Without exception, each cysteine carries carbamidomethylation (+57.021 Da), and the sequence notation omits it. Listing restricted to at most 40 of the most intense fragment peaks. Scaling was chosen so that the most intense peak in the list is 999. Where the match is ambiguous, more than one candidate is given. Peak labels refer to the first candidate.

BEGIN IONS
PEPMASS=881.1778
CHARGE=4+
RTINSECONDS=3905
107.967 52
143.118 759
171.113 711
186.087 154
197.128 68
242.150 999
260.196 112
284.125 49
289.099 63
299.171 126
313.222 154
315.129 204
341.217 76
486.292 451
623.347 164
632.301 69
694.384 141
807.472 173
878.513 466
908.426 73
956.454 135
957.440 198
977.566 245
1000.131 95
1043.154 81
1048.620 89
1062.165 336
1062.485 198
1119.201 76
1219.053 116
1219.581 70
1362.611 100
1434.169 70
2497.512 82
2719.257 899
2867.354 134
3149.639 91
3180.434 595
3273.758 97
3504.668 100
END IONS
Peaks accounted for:
- y2 +LK, 260.196
- y4 +PE, 486.292
- y5 +H, 623.347
- y6 +A, 694.384
- y7 +L, 807.472
- y8 +A, 878.513
- y9 +V, 977.566
- y10 +A, 1048.620
- y17++, 956.454
- y27, 2867.354
- y27++, 1434.169
- b2 +AV, 171.113
- b3 +A, 242.150
- b4 +V, 341.217
- a2, 143.118
- a4, 313.222
- internal-GQ, 186.087
- internal-PGE, 284.125
- internal-QAV, 299.171
- internal-GQE, 315.129
Likeliest peptide: AVAVGQEFPGEGPGKDATQECGCQAVALAHPELK [strong]
Modified residues: only the fixed ones
Calculated mass: 3520.6715 Da
Error: +3.0 ppm
Observed mass: 3520.682 Da
Stretches of unproven order: A1-V2, G5-E7, F8-A17, T18-Q24, P31-E32, L33-K34

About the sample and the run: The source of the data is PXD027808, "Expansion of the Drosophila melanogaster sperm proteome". The material is from Drosophila melanogaster. Conditions of this sample: strain: w1118; material: sperm from seminal vesicles; time: 7 days old; medium: cornmeal medium. Protease for the digest: trypsin. Mass spectrometer: Q Exactive.